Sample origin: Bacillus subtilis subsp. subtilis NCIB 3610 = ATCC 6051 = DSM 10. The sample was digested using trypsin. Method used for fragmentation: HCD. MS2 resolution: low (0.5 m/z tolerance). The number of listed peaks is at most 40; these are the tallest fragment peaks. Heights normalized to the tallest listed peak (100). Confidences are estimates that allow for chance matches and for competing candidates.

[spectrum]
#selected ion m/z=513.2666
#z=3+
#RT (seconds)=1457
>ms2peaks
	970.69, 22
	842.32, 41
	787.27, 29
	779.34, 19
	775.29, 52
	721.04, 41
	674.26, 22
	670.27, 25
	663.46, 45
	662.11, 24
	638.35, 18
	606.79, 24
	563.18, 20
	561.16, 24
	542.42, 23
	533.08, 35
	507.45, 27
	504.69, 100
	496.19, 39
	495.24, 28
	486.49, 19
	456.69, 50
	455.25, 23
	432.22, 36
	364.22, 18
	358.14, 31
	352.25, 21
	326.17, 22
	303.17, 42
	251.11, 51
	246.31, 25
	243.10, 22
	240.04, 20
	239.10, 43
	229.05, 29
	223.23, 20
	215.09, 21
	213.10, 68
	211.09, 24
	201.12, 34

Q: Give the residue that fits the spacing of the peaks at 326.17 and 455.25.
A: The spacing comes out at 129.08. That corresponds to glutamate (E), residue mass 129.04.

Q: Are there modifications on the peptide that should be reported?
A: No, nothing to report.

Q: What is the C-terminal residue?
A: K, that is, lysine.

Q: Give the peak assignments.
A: 246.31 y2 +VK; 533.08 y5 +GET; 670.27 y6 +H; 842.32 y8 +GD; 542.42 y10^2 +LK; 606.79 y11^2 +E; 663.46 y12^2 +L; 721.04 y13^2 +D; 213.10 b2 +PD; 326.17 b3 +L; 455.25 b4 +E; 229.05 y2-17; 507.45 precursor-18^3

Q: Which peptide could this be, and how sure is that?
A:
1. PDLELKGDHGETVK, probability 0.99

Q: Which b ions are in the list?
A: b2, b3 and b4.